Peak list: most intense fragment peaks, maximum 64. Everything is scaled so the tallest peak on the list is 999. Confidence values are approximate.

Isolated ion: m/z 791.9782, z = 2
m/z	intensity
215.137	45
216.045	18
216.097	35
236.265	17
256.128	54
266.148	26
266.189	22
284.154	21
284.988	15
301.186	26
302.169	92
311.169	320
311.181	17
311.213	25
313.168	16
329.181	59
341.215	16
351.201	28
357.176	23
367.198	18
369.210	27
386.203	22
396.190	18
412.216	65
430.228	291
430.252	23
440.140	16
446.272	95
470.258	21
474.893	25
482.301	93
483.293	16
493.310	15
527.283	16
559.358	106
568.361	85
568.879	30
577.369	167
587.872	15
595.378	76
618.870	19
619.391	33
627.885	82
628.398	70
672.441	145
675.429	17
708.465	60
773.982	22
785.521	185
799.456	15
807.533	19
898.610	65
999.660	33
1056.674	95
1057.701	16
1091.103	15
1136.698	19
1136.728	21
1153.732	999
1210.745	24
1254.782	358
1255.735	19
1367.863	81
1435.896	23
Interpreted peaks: 446.272 is y4, 559.358 is y5 +I, 672.441 is y6 +I, 785.521 is y7 +L, 898.610 is y8 +I, 999.660 is y9 +T, 1056.674 is y10 +G, 1153.732 is y11 +P, 577.369 is y11(2+), 1254.782 is y12 +T, 627.885 is y12(2+), 1367.863 is y13 +I, 216.097 is b2 +(cam)-AS, 329.181 is b3 +I, 430.228 is b4 +T, 527.283 is b5 +P, 1136.698 is y11-NH3, 568.361 is y11-H2O(2+), 675.429 is y13-H2O(2+), 311.169 is b3-H2O, 412.216 is b4-H2O, 301.186 is a3, 215.137 is internal IT, 256.128 is internal TPG, 302.169 is internal SIT, 357.176 is internal TPGT, 369.210 is internal ITPG, 482.301 is internal PGTIL, 595.378 is internal PGTILI
Leading candidate: (cam)-ASITPGTILIILTGR
P(correct): 0.70
Competing matches: something else (prob. 0.30)
Measured neutral mass: 1581.942 Da

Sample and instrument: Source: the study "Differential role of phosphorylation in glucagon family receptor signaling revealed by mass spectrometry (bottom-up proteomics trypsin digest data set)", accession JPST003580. The biological source of the sample is Homo sapiens. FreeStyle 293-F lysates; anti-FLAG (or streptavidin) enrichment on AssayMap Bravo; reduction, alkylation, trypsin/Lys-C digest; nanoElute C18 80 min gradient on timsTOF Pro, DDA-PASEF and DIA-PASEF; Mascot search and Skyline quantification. Recorded for this sample: strain: FreeStyle 293-F; material: cells; treatment: vehicle (DMSO); time: 10 min. The proteins underwent trypsin digestion.